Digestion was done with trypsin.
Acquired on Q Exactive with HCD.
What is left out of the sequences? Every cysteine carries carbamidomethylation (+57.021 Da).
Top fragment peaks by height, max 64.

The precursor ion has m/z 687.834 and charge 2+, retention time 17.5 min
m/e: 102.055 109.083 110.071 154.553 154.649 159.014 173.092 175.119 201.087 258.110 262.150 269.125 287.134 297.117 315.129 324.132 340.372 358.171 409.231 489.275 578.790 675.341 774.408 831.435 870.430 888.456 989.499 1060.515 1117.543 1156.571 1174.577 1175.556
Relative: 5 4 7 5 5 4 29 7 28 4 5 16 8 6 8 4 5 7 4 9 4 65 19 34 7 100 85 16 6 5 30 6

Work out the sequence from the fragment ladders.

The neutral mass calculated from the precursor m/z 687.834 and charge 2+ is 1373.653 Da.

Take water plus a proton (19.018) as the start and read the y series from the C-terminus:
y1 175.119: +156.101 = R
y2 262.150: +87.031 = S
y4 489.275: +227.125 = possibly A + R, or L/I + N, or Q + V
y(n) 675.341: +186.066 = possibly W, or A + D, or E + G
y(n) 774.408: +99.067 = V
y(n) 831.435: +57.027 = G
y(n) 888.456: +57.021 = G
y(n) 989.499: +101.043 = T
y(n) 1174.577: +185.078 = possibly A + N, or G + Q
MH+ - last y ion: 200.08 = possibly A + E

b series read N-terminus first; origin at a proton (1.007):
b2 201.087: +200.080 = possibly A + E
b3 258.110: +57.023 = G
b4 315.129: +57.019 = G

Between the cleavages of b 315.129 and y 989.499, by the precursor mass: 71.04 = A

Reading, N- to C-terminus: <gap 200.080>GGATGGV<gap 186.066><gap 227.125>SR (unresolved stretches are given as masses).

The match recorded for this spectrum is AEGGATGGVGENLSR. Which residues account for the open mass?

AE weighs 200.080, for the gap of 200.080.
GE weighs 186.064, for the gap of 186.066.
NL weighs 227.127, for the gap of 227.125.
Calculated mass 1373.654 Da; observed 1373.653 Da.

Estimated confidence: very high, 99%
Annotation: Imm-E at 102.055; a2 at 173.092; y1 at 175.119; b2 at 201.087; b3 at 258.110; y2 at 262.150; a4 at 287.134; b4-H2O at 297.117; b4 at 315.129; y4 at 489.275; y13-H2O++ at 578.790; y6 at 675.341; y7 at 774.408; y8 at 831.435; y9 at 888.456; y10 at 989.499; y13-H2O at 1156.571; y13 at 1174.577